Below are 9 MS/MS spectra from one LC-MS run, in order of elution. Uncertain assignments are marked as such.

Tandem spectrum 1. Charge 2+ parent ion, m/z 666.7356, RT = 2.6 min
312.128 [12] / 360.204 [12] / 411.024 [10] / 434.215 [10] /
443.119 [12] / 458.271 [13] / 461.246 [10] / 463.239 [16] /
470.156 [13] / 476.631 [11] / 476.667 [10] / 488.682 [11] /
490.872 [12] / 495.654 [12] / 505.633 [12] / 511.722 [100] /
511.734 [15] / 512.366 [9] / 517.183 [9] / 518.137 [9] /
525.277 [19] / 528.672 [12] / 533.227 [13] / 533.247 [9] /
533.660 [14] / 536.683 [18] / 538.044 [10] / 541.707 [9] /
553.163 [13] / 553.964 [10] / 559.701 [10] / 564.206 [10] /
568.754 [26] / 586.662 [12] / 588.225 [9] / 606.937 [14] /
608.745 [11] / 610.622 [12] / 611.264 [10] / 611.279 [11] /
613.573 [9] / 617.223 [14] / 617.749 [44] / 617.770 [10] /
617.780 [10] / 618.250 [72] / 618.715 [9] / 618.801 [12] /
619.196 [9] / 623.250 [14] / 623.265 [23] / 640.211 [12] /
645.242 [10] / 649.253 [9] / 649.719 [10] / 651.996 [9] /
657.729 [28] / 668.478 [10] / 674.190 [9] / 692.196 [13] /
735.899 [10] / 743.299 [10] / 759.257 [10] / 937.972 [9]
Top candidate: S(ph)HSGSSSPSPS(ph)R
Posterior probability: 0.10
Could also be: S(ph)HSGSSSPS(ph)PSR (0.10); SHSGSSS(ph)PS(ph)PSR (0.05); SHSGSSS(ph)PSPS(ph)R (0.05); none of these (0.70)
Positional isomers that this scan does not fully resolve.
Peak identities under the best match: 617.749 -> parent-H3PO4 2+, 657.729 -> parent-H2O 2+, 525.277 -> y5-H3PO4, 623.250 -> y5, 692.196 -> b7-H2O, 518.137 -> b5-H2O

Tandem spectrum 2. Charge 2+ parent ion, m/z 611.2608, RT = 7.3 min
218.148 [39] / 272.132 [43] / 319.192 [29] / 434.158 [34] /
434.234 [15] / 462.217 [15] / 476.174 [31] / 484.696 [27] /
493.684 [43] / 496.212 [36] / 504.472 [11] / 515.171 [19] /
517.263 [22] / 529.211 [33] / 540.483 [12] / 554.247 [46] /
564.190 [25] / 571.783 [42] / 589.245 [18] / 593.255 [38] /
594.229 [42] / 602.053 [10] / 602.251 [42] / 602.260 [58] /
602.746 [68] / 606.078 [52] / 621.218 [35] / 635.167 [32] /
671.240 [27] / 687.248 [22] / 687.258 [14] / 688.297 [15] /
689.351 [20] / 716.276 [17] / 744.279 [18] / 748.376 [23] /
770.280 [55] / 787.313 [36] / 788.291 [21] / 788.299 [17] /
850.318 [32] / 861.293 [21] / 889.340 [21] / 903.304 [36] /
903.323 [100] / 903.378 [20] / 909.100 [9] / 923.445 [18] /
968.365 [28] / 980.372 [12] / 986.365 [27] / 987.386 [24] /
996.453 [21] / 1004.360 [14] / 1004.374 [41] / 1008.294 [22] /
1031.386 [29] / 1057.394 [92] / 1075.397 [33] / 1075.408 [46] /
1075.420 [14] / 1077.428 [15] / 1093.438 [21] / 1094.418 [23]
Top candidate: DRY(ph)ATTDTAK
Posterior probability: 0.99
Modifications: phosphorylation on Y3; Chemical formula: C47H77N14O22P; Bonds covered: 7 of 9; Source protein: CWF19-like protein 2 (CWF19L2, Q2TBE0); Residues: 316-325; Protein's organism: Homo sapiens; Stretches of unproven order: D1-R2, A4-T5
Peak identities: 903.323 -> b7, 1057.394 -> b9-H2O, 602.746 -> parent-NH3 2+, 602.260 -> parent-H2O 2+, 770.280 -> b6-H2O, 1075.408 -> b9, 493.684 -> b8-H2O 2+, 272.132 -> b2, 1004.374 -> b8, 218.148 -> y2, 529.211 -> b9-H2O 2+, 319.192 -> y3, 986.365 -> b8-H2O, 517.263 -> y5-H2O, 687.248 -> b5, 689.351 -> y7-H2O, 515.171 -> b3, 788.299 -> b6

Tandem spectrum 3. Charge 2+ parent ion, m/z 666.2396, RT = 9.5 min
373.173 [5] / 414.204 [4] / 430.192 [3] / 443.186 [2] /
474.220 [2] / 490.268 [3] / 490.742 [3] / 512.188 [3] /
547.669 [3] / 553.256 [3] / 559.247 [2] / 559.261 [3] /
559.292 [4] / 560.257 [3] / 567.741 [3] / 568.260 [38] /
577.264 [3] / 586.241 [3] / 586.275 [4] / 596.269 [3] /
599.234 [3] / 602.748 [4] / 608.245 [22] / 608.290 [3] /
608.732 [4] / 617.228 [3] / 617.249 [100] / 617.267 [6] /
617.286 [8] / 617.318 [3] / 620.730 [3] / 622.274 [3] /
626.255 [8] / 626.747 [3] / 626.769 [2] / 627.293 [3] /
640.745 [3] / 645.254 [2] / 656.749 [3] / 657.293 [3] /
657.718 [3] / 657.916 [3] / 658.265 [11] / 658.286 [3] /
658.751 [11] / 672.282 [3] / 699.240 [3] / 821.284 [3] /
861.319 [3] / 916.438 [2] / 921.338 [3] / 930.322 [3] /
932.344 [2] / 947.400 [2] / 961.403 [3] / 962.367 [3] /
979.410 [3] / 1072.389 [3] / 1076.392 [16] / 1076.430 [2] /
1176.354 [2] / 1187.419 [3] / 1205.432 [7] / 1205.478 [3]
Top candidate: RS(ph)STGS(ph)YEER
Posterior probability: 0.30
Could also be: RSS(ph)TGS(ph)YEER (0.25); RSS(ph)TGSY(ph)EER (0.15); RS(ph)STGSY(ph)EER (0.15); none of these (0.15)
Positional isomers that this scan does not fully resolve.
Source protein: Fasciculation and elongation protein zeta-2 (FEZ2, Q9UHY8); Residues: 203-212; Protein's organism: Homo sapiens
Peak identities under the best match: 617.249 -> parent-H3PO4 2+, 414.204 -> b4-H3PO4, 657.718 -> parent-NH3 2+, 921.338 -> y7, 596.269 -> y4, 930.322 -> b8-H3PO4, 512.188 -> b4

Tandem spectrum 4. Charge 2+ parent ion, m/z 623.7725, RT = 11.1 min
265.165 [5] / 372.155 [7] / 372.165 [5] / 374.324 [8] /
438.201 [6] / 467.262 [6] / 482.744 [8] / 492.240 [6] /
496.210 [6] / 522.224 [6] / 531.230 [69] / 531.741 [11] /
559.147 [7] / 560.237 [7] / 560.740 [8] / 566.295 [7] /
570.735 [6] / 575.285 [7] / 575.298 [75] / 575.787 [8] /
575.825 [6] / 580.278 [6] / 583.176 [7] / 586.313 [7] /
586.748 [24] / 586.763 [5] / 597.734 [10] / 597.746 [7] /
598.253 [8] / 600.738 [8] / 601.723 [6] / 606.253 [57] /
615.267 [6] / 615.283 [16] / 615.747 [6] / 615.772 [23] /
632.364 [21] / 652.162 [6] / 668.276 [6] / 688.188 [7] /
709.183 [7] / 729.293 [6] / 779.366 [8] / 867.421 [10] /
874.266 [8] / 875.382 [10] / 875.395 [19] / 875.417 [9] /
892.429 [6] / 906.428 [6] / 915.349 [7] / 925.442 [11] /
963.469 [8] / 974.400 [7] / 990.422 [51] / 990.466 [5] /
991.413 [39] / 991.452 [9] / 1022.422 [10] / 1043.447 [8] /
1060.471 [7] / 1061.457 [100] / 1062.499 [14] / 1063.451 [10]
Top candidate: GQADY(ph)EEVKK
Posterior probability: 0.90
Modifications: phosphorylation on Y5; Chemical formula: C50H80N13O22P; Bonds covered: 4 of 9; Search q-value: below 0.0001; Source protein: Homeobox protein cut-like 1 (CUX1, P39880); Residues: 347-356; Protein's organism: Homo sapiens; Stretches of unproven order: G1-Q2, E6-K10
Peak identities: 1061.457 -> y8, 531.230 -> y8 2+, 990.422 -> y7, 586.748 -> y9-NH3 2+, 632.364 -> y5, 875.395 -> y6, 1043.447 -> y8-H2O, 372.155 -> b4, 559.147 -> internal ADY(ph)E, 522.224 -> y8-H2O 2+, 438.201 -> y6 2+, 615.267 -> parent-NH3 2+

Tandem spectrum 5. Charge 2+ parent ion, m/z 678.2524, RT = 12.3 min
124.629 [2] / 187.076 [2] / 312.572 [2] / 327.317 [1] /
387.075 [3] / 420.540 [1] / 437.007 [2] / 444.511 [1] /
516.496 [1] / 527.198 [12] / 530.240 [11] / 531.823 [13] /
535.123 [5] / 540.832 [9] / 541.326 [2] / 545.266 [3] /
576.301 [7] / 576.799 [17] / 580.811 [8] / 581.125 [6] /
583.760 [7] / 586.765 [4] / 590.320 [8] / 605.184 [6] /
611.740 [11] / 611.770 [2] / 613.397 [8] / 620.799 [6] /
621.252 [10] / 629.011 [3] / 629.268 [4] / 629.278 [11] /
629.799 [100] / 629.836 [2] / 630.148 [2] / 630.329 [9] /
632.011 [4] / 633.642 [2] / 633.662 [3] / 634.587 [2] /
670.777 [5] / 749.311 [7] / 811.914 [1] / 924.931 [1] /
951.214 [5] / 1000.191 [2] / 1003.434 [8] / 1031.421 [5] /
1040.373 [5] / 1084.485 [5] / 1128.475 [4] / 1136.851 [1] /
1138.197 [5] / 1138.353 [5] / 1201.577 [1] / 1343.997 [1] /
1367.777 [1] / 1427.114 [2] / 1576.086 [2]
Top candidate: GC(cam)S(ph)EDHSGLDAK
Posterior probability: 0.45
Could also be: GC(cam)SEDHS(ph)GLDAK (0.15); none of these (0.40)
Positional isomers that this scan does not fully resolve.
Peak identities under the best match: 590.320 -> y6, 1138.353 -> b10, 1040.373 -> b10-H3PO4, 629.268 -> parent-H3PO4 2+

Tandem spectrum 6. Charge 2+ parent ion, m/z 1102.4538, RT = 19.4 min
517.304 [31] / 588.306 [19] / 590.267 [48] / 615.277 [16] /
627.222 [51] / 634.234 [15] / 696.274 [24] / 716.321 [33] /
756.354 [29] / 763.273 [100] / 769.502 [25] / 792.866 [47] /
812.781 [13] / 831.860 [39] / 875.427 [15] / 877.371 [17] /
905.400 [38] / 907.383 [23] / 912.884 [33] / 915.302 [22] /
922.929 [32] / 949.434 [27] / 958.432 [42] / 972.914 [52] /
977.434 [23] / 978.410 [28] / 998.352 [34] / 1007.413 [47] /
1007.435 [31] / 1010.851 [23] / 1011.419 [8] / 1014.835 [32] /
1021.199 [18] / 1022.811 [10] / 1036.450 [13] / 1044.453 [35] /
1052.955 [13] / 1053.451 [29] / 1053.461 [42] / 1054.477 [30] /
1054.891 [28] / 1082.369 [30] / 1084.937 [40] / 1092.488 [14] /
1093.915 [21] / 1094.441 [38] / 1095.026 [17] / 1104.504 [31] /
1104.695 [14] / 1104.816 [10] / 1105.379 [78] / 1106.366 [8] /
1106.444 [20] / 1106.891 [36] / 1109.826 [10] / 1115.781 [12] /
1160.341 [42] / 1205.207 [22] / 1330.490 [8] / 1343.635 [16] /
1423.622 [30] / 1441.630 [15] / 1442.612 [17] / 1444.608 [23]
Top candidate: ASKTAENATS(ph)GETLEENEAGD
Posterior probability: 0.55
Could also be: ASKTAENAT(ph)SGETLEENEAGD (0.35)
Positional isomers that this scan does not fully resolve.
Source protein: Proliferation-associated protein 2G4 (PA2G4, Q9UQ80); Residues: 374-394; Protein's organism: Homo sapiens
Peak identities under the best match: 763.273 -> y7, 1007.413 -> b19 2+, 958.432 -> b19-H3PO4 2+, 1053.461 -> parent-H3PO4 2+, 922.929 -> b18-H3PO4 2+, 1423.622 -> b14-H2O, 756.354 -> b8-NH3, 907.383 -> b17 2+, 1093.915 -> parent-NH3 2+, 1106.444 -> y10, 588.306 -> b6, 1343.635 -> b14-H3PO4, 634.234 -> y6, 1441.630 -> b14, 1330.490 -> y12

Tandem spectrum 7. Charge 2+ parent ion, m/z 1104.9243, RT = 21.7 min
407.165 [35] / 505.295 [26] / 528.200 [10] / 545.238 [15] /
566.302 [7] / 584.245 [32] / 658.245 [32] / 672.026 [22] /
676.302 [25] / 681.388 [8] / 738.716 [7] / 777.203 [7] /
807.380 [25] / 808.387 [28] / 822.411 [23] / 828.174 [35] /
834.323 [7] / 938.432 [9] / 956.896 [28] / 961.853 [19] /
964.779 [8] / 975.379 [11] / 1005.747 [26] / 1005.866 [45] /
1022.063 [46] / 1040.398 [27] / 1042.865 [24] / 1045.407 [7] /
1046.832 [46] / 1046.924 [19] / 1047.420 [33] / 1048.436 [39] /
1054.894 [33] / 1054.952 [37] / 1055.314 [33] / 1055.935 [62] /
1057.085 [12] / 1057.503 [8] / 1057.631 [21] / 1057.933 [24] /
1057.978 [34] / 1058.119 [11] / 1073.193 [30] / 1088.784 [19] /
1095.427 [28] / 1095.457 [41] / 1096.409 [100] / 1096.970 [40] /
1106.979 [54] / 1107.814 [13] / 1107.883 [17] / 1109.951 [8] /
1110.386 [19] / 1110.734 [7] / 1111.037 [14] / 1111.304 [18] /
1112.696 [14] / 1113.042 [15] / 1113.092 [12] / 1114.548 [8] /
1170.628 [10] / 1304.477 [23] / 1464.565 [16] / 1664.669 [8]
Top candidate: AQSNGSGNGSDS(ph)EMDTSSLER
Posterior probability: 0.85
Could also be: none of these (0.15)
Modifications: phosphorylation on S12; Chemical formula: C79H130N27O43PS; Bonds covered: 5 of 20; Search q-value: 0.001; Source protein: Rho GTPase-activating protein 35 (ARHGAP35, Q9NRY4); Residues: 1125-1145; Protein's organism: Homo sapiens; Stretches of unproven order: A1-S3, N4-S6, G7-D11, S12-E13, D15-R21
Peak identities: 1096.409 -> parent-NH3 2+, 1055.935 -> parent-H3PO4 2+, 584.245 -> b7-H2O, 807.380 -> y7, 1304.477 -> b14-H3PO4, 961.853 -> y18 2+, 545.238 -> b6, 975.379 -> b11, 528.200 -> b6-NH3, 938.432 -> y8

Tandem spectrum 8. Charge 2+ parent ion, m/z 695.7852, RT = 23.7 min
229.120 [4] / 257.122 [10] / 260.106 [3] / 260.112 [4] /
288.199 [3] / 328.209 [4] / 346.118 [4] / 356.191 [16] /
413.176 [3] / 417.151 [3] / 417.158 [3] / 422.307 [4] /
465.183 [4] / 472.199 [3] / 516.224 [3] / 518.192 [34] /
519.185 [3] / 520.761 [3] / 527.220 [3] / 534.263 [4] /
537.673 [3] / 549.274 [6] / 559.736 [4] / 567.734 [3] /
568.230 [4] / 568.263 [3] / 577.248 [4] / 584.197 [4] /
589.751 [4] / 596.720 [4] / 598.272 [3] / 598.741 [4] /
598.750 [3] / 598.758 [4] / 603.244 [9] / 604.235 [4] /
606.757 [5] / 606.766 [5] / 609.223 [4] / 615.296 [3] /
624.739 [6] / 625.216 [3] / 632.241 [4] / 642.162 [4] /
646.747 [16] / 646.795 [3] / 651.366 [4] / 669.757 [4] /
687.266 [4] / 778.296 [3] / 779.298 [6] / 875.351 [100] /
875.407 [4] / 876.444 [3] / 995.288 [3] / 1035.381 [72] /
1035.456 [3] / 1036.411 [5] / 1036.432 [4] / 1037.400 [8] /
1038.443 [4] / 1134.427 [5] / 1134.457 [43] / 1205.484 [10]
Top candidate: NAAVC(cam)PY(ph)C(cam)SLR
Posterior probability: 0.98
Modifications: carbamidomethylation on C5, phosphorylation on Y7 and carbamidomethylation on C8; Chemical formula: C54H88N17O20PS2; Bonds covered: 6 of 10; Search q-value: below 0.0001; Source protein: Zinc finger and BTB domain-containing protein 21 (ZBTB21, Q9ULJ3); Residues: 746-756; Protein's organism: Homo sapiens; Stretches of unproven order: N1-A2, Y7-S9, L10-R11
Peak identities: 875.351 -> y6, 1035.381 -> y7, 1134.457 -> y8, 518.192 -> y7 2+, 356.191 -> b4, 1205.484 -> y9, 257.122 -> b3, 603.244 -> y9 2+, 687.266 -> parent-NH3 2+, 568.230 -> y8 2+ 13C, 260.106 -> internal VC(cam), 778.296 -> y5, 516.224 -> b5, 646.795 -> parent-H3PO4 2+, 288.199 -> y2, 567.734 -> y8 2+

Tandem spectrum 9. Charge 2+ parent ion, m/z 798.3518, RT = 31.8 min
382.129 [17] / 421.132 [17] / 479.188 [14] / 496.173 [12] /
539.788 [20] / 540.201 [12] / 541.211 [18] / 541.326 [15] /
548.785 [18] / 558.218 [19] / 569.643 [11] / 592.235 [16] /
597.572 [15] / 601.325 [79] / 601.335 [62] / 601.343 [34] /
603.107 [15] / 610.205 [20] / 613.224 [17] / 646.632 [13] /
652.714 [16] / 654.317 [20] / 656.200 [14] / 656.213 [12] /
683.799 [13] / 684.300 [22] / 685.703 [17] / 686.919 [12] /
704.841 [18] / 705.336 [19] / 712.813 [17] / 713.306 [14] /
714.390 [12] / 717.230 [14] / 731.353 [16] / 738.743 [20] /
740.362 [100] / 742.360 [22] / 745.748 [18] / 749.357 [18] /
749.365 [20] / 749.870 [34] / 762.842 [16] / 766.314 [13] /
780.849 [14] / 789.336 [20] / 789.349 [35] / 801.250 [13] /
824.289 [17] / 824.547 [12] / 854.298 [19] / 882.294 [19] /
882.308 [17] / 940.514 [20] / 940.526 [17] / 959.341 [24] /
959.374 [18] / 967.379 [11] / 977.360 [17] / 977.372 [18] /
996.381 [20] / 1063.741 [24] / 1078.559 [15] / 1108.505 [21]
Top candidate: ATGDGSS(ph)PELPSLER
Posterior probability: 0.75
Could also be: ATGDGS(ph)SPELPSLER (0.15)
Positional isomers that this scan does not fully resolve.
Source protein: Zinc finger protein 106 (ZNF106, Q9H2Y7); Residues: 1020-1034; Protein's organism: Homo sapiens
Peak identities under the best match: 601.335 -> y5, 789.349 -> parent-H2O 2+, 749.870 -> parent-H3PO4 2+ 13C, 940.514 -> y8, 749.365 -> parent-H3PO4 2+, 558.218 -> b7-H3PO4, 882.294 -> b9, 854.298 -> a9, 548.785 -> y10-H3PO4 2+, 977.360 -> b10-H2O, 762.842 -> y14 2+, 656.200 -> b7, 683.799 -> y12 2+

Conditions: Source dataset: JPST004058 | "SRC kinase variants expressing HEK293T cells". Source organism: Homo sapiens. Recorded for this sample: strain: HEK293T; material: cell lysate; extract: TiO2 phosphopeptide enrichment. Peptides were produced with trypsin as the protease.